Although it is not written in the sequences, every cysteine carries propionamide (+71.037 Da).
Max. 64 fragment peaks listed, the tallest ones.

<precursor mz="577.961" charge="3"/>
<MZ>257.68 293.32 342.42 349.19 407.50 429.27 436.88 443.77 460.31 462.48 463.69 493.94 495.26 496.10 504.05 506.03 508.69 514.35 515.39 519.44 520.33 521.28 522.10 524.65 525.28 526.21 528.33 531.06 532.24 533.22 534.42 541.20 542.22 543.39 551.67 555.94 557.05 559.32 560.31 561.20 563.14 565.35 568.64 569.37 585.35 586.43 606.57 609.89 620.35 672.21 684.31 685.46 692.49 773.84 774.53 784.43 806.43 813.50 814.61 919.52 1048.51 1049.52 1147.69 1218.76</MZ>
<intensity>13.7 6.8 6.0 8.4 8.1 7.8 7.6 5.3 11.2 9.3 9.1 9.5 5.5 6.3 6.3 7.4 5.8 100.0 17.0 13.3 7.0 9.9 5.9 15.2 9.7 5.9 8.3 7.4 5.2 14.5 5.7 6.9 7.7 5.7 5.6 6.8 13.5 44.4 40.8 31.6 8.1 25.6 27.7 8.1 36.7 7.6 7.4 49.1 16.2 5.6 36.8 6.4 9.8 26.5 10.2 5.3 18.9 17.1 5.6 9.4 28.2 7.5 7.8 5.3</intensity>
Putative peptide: GQYGDVWLEVAPLER
Reliability: 99%
Modifications: none
Elemental formula: C79H118N20O24
Calculated mass: 1730.8628 Da
Intensity explained: 58%
Cleavages seen: 9 of 14
Residues whose order the peaks leave open: G1-Q2, G4-D5, P12-R15
Peak annotations: 257.68: y(4)++, 293.32: y(5)++, 349.19: b(3), 407.50: y(7)++, 460.31: b(8)++, 514.35: y(4), 515.39: y(4) iso1, 521.28: b(5), 524.65: b(9)++, 557.05: y(9)++, 565.35: b(10)-H2O++, 585.35: y(5), 586.43: y(5) iso1, 606.57: y(10)++, 609.89: b(11)++, 620.35: b(6), 684.31: y(6), 685.46: y(6) iso1, 692.49: y(12)++, 773.84: y(13)++, 806.43: b(7), 813.50: y(7), 814.61: y(7) iso1, 919.52: b(8), 1048.51: b(9), 1049.52: b(9) iso1, 1147.69: b(10), 1218.76: b(11)

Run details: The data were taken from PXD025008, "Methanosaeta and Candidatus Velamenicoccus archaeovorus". Experimental condition: run type: fraction series; organism: Methanosaeta and Candidatus Velamenicoccus archaeovorus (enrichment culture); material: cells; medium: methanogenic medium with limonene as carbon source; fraction: gel slice 01. Digestion enzyme: trypsin. Mass spectrometer LTQ Orbitrap Velos, fragmentation CID. Fragment masses are of low resolution, good to about 0.5 m/z.